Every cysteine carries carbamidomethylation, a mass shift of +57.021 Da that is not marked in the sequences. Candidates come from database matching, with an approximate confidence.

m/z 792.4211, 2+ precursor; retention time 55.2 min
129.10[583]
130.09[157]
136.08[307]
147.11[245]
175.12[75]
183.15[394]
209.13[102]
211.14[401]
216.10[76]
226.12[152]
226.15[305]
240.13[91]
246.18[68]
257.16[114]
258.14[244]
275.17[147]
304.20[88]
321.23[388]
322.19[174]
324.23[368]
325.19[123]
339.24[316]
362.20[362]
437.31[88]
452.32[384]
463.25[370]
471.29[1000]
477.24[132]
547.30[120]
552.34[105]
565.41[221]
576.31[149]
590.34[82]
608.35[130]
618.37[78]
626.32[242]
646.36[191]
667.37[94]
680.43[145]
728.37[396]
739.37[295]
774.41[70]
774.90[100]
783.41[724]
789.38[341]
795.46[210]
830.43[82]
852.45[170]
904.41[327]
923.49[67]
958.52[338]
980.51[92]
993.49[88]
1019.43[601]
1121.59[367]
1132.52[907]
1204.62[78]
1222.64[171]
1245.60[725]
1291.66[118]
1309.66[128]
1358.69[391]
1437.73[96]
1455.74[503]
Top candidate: KPLLLDDYYTSQK [high, 99%]
PTMs: none | Molecular formula: C73H114N16O23 | Monoisotopic mass: 1582.8243 Da | Mass error: +2.1 ppm | Intensity explained: 78% | Bond coverage: 12 of 12 | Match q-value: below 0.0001 | Order not shown by the fragments: none
Annotated peaks: 129.10 y1-H2O+, 130.09 y1-NH3+, 136.08 imm(Y), 147.11 y1+, 183.15 internal-PL-CO, 209.13 b2-NH3+, 211.14 internal-PL, 216.10 internal-SQ, 226.15 b2+, 257.16 y2-H2O+, 258.14 y2-NH3+, 275.17 y2+, 321.23 b3-H2O+, 324.23 internal-PLL, 339.24 b3+, 362.20 y3+, 437.31 internal-PLLL, 452.32 b4+, 463.25 y4+, 552.34 internal-PLLLD, 565.41 b5+, 626.32 y5+, 667.37 internal-PLLLDD, 680.43 b6+, 728.37 y12++, 783.41 precursor-H2O++, 789.38 y6+, 795.46 b7+, 904.41 y7+, 958.52 b8+, 1019.43 y8+, 1121.59 b9+, 1132.52 y9+, 1204.62 b10-H2O+, 1222.64 b10+, 1245.60 y10+, 1291.66 b11-H2O+, 1309.66 b11+, 1358.69 y11+, 1437.73 b12+, 1455.74 y12+

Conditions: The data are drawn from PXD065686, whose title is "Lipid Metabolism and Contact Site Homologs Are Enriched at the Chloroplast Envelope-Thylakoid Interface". The sample was taken from Lathyrus oleraceus. Experimental condition: material: chloroplast membrane fraction; extract: sucrose gradient membrane fraction, in-gel tryptic digest. The enzyme used for digestion was trypsin. Tandem mass spectra were obtained on Orbitrap Eclipse.